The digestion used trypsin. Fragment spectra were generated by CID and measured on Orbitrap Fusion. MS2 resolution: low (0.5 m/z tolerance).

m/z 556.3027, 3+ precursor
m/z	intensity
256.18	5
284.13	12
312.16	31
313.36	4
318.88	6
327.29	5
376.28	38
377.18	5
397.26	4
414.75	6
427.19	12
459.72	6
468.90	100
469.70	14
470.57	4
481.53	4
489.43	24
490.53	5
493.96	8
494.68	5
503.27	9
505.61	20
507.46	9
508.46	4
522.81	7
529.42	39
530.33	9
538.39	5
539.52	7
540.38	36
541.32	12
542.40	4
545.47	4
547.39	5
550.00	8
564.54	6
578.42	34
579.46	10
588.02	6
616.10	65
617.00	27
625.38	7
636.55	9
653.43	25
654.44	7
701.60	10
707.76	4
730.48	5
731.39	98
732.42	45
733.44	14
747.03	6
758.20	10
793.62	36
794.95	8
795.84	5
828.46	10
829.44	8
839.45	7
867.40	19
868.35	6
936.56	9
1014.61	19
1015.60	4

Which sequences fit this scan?
- [TMT6plex]-IC[Carbamidomethyl]IDPWLLDHR - 0.99

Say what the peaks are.
468.90 = y7++, 731.39 = b4, 732.42 = b4 isotope, 540.38 = y4, 312.16 = y2, 653.43 = y5, 1014.61 = b6, 541.32 = y4 isotope, 427.19 = y3, 828.46 = b5, 936.56 = y7, 503.27 = b2, 839.45 = y6, 654.44 = y5 isotope, 414.75 = b5++, 747.03 = b10++, 327.29 = y5++, 1015.60 = b6 isotope

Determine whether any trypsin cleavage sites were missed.
The peptide contains none.